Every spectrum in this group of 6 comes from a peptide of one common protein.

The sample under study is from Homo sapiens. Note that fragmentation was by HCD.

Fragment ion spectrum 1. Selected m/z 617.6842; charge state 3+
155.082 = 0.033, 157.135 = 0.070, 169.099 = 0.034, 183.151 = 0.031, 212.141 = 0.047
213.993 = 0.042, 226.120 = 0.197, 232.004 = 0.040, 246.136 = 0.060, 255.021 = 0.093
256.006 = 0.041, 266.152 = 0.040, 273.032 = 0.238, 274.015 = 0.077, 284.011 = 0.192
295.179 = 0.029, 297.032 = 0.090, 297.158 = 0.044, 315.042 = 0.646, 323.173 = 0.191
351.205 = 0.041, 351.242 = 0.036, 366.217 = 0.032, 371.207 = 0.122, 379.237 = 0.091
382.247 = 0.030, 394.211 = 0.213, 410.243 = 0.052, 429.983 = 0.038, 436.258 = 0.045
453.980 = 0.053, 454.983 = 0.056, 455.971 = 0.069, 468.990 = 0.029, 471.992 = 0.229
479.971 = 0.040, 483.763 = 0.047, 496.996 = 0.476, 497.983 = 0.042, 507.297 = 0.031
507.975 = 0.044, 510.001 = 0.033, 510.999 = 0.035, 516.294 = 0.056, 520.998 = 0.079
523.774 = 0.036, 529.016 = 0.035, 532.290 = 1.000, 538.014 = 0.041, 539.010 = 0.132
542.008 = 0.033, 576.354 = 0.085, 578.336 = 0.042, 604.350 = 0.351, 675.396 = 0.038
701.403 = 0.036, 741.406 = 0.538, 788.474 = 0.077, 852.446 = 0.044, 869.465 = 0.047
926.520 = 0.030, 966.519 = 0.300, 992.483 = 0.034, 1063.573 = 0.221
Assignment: ALPGAPAPLPPQPQNGLGR
How sure: 0.99
Alternatives: -
What each peak is: 157.14 -> a2; 226.12 -> int. PGA; 266.15 -> int. PAP; 297.16 -> int. GAPA; 323.17 -> int. PPQ; 371.21 -> y7^2+; 379.24 -> int. PAPL; 382.25 -> a5; 394.21 -> int. PGAPA; 410.24 -> b5; 436.26 -> int. LPPQ; 483.76 -> y9^2+; 507.30 -> b6; 516.29 -> y5; 523.77 -> y10-NH3^2+; 532.29 -> y10^2+; 578.34 -> b7; 741.41 -> y7; 788.47 -> b9; 852.45 -> y8-NH3; 869.47 -> y8; 966.52 -> y9; 1063.57 -> y10

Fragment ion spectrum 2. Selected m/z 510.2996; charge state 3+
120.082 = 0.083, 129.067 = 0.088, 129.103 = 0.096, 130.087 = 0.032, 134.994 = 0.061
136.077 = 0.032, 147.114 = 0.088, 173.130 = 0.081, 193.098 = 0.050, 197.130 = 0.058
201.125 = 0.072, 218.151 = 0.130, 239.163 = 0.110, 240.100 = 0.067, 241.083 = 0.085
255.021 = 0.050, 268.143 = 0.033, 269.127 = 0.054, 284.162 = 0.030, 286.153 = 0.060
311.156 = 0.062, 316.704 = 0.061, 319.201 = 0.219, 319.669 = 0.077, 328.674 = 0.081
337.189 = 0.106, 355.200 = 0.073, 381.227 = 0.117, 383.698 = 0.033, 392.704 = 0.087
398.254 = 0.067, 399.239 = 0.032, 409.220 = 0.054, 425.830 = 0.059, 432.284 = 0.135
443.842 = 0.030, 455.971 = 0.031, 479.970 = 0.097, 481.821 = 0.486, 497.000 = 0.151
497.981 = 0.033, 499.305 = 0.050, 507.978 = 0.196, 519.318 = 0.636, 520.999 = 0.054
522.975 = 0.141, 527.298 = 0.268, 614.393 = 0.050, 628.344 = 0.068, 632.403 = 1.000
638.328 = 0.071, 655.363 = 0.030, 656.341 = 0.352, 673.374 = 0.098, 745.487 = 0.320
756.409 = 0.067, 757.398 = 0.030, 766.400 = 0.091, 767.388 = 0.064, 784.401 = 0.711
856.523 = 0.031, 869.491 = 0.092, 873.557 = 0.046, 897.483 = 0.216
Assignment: Q(+0.98)RLQEQILSLTAK
How sure: 0.99
Alternatives: -
What each peak is: 129.10 -> y1-H2O; 130.09 -> y1-NH3; 147.11 -> y1; 201.13 -> y2-NH3; 218.15 -> y2; 268.14 -> b2-H2O; 269.13 -> b2-NH3; 286.15 -> b2; 316.70 -> y6^2+; 319.20 -> y3; 319.67 -> b5-H2O^2+; 328.67 -> b5^2+; 381.23 -> b3-H2O; 383.70 -> b6-H2O^2+; 392.70 -> b6^2+; 398.25 -> int. RLQ; 399.24 -> b3; 432.28 -> y4; 499.31 -> a4; 519.32 -> y5; 527.30 -> b4; 614.39 -> y6-H2O; 628.34 -> a5; 632.40 -> y6; 638.33 -> b5-H2O; 656.34 -> b5; 745.49 -> y7; 756.41 -> a6; 784.40 -> b6; 856.52 -> y8-NH3; 869.49 -> a7; 897.48 -> b7

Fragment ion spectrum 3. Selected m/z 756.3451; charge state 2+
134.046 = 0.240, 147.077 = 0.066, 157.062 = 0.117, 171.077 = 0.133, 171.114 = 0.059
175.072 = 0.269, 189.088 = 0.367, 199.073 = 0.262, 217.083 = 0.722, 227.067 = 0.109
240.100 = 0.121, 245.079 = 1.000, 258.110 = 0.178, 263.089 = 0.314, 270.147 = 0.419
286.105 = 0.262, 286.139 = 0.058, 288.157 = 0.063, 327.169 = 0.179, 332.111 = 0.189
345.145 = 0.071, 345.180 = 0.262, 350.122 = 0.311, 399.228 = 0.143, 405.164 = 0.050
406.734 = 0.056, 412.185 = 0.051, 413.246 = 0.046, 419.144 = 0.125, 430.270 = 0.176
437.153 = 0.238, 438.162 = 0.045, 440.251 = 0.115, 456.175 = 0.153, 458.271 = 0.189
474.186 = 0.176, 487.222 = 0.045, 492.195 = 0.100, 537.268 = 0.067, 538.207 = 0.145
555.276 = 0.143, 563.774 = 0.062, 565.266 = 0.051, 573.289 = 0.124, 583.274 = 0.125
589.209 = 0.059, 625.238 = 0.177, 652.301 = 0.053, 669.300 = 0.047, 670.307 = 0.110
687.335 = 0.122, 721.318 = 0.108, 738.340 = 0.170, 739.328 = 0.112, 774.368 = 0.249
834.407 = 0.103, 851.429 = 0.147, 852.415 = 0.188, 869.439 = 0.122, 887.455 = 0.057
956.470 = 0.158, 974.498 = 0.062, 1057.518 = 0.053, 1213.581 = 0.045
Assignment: SSLGLDNSLSTSSED
How sure: 0.99
Alternatives: -
What each peak is: 134.05 -> y1; 147.08 -> a2; 157.06 -> b2-H2O; 171.08 -> int. ST-H2O; 171.11 -> int. LG; 175.07 -> b2; 189.09 -> int. ST; 199.07 -> int. SE-H2O; 217.08 -> int. SE; 245.08 -> y2-H2O; 263.09 -> y2; 270.15 -> b3-H2O; 286.14 -> int. GLD; 288.16 -> b3; 327.17 -> b4-H2O; 332.11 -> y3-H2O; 345.18 -> b4; 350.12 -> y3; 399.23 -> int. LGLD; 405.16 -> int. TSSE; 419.14 -> y4-H2O; 437.15 -> y4; 440.25 -> b5-H2O; 538.21 -> y5; 555.28 -> b6-H2O; 573.29 -> b6; 625.24 -> y6; 670.31 -> b7-NH3; 687.34 -> b7; 774.37 -> b8; 869.44 -> b9-H2O; 887.46 -> b9; 956.47 -> b10-H2O; 1057.52 -> b11-H2O

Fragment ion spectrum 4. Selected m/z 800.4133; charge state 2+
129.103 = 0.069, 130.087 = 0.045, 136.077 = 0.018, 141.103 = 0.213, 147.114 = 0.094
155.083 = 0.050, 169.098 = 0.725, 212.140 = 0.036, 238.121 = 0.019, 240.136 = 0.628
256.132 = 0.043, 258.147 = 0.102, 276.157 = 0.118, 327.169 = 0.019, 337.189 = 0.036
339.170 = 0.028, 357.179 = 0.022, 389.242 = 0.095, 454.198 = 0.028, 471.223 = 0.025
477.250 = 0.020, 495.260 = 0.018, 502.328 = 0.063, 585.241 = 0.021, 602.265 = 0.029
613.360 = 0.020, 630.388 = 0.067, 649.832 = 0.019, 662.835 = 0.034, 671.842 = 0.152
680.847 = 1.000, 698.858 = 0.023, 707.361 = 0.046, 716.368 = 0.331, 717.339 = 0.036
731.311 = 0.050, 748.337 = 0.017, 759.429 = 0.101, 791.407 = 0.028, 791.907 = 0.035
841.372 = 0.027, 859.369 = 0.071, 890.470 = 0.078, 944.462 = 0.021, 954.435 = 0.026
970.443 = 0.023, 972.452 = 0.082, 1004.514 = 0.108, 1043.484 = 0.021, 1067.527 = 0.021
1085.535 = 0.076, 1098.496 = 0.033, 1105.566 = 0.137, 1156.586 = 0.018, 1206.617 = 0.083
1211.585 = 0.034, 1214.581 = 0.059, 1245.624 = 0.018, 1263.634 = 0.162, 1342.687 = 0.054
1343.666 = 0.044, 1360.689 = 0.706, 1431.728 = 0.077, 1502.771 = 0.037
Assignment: PAAPGTTNMEQLLEK
How sure: 0.99
Alternatives: -
What each peak is: 129.10 -> y1-H2O; 130.09 -> y1-NH3; 141.10 -> a2; 147.11 -> y1; 155.08 -> int. PG; 169.10 -> b2; 212.14 -> a3; 238.12 -> int. PGT-H2O; 240.14 -> b3; 256.13 -> int. PGT; 258.15 -> y2-H2O; 276.16 -> y2; 327.17 -> int. APGT; 337.19 -> b4; 357.18 -> int. PGTT; 389.24 -> y3; 471.22 -> int. PGTTN; 477.25 -> b6-H2O; 495.26 -> b6; 502.33 -> y4; 602.27 -> int. PGTTNM; 613.36 -> y5-NH3; 630.39 -> y5; 671.84 -> y12-H2O^2+; 680.85 -> y12^2+; 707.36 -> y13-H2O^2+; 716.37 -> y13^2+; 759.43 -> y6; 791.41 -> parent-H2O^2+; 791.91 -> parent-H2O^2+ 13C; 890.47 -> y7; 970.44 -> b10; 1004.51 -> y8; 1098.50 -> b11; 1105.57 -> y9; 1206.62 -> y10; 1211.59 -> b12; 1245.62 -> y11-H2O; 1263.63 -> y11; 1342.69 -> y12-H2O; 1343.67 -> y12-NH3; 1360.69 -> y12; 1431.73 -> y13; 1502.77 -> y14

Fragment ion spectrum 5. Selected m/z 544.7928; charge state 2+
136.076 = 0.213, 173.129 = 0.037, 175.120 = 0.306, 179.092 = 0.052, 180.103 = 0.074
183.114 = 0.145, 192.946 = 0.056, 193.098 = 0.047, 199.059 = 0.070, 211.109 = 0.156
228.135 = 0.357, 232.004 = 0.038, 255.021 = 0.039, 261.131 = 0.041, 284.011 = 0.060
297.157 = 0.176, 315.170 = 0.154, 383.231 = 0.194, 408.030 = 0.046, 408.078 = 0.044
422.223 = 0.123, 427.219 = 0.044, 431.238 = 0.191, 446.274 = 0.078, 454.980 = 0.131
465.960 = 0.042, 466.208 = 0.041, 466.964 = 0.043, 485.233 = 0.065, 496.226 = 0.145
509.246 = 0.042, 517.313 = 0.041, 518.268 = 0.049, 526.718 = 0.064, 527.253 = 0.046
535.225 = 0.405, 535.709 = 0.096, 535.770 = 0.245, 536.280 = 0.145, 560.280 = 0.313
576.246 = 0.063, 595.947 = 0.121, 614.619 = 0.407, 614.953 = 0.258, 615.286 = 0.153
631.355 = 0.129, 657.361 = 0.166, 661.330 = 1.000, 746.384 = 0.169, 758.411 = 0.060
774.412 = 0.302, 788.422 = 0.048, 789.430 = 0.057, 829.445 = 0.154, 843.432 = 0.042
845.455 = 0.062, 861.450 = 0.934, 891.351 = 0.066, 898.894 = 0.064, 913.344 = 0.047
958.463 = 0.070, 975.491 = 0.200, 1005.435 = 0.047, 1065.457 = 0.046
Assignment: LNSLTEQQR
How sure: 0.99
Alternatives: -
What each peak is: 175.12 -> y1; 211.11 -> b2-NH3; 228.14 -> b2; 297.16 -> b3-H2O; 315.17 -> b3; 422.22 -> y7-H2O^2+; 431.24 -> y3; 536.28 -> parent-NH3^2+; 560.28 -> y4; 661.33 -> y5; 774.41 -> y6; 843.43 -> y7-H2O; 861.45 -> y7; 958.46 -> y8-NH3; 975.49 -> y8

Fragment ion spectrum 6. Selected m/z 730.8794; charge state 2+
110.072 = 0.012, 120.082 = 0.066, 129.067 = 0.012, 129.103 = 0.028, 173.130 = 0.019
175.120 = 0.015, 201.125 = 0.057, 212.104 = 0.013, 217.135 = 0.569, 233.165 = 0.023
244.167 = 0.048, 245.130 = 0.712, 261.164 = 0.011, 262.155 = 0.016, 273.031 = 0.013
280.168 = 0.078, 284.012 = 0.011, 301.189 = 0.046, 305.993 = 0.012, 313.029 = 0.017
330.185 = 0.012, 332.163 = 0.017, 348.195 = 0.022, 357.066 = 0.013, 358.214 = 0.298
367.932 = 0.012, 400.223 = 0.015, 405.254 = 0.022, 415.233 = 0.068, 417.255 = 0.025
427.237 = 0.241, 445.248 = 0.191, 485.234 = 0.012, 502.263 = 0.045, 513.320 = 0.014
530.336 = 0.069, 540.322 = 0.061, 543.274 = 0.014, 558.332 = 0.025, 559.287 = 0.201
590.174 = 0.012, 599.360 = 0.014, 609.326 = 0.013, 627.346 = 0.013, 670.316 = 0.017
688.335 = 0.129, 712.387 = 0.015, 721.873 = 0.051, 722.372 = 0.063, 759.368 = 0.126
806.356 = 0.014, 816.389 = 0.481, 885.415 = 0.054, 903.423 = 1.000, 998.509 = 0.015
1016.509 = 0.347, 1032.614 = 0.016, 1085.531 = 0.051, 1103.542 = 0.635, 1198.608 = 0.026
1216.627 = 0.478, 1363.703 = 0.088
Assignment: PFLSLSGAEGSGGGPK
How sure: 0.99
Alternatives: -
What each peak is: 120.08 -> immonium F; 129.07 -> int. GA; 129.10 -> y1-H2O; 173.13 -> int. LS-CO; 201.13 -> int. LS; 212.10 -> int. GGP; 217.14 -> a2; 244.17 -> y2; 245.13 -> b2; 301.19 -> y3; 330.19 -> int. FLS-H2O; 348.20 -> int. FLS; 358.21 -> b3; 415.23 -> y5; 417.26 -> a4; 427.24 -> b4-H2O; 445.25 -> b4; 485.23 -> y6-NH3; 502.26 -> y6; 530.34 -> a5; 540.32 -> b5-H2O; 543.27 -> y13-H2O^2+; 558.33 -> b5; 559.29 -> y7; 670.32 -> y8-H2O; 688.34 -> y8; 721.87 -> parent-H2O^2+; 722.37 -> parent-H2O^2+ 13C; 759.37 -> y9; 816.39 -> y10; 885.42 -> y11-H2O; 903.42 -> y11; 1016.51 -> y12; 1085.53 -> b12-H2O; 1103.54 -> b12; 1198.61 -> y14-H2O; 1216.63 -> y14; 1363.70 -> y15

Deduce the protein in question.
Protein AF-17 (MLLT6, P55198).

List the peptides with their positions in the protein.
PAAPGTTNMEQLLEK (695-709), QRLQEQILSLTAK (734-746), SSLGLDNSLSTSSED (801-815), ALPGAPAPLPPQPQNGLGR (850-868), LNSLTEQQR (929-937), PFLSLSGAEGSGGGPK (1063-1078).

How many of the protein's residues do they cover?
87 of 1093 residues (8%).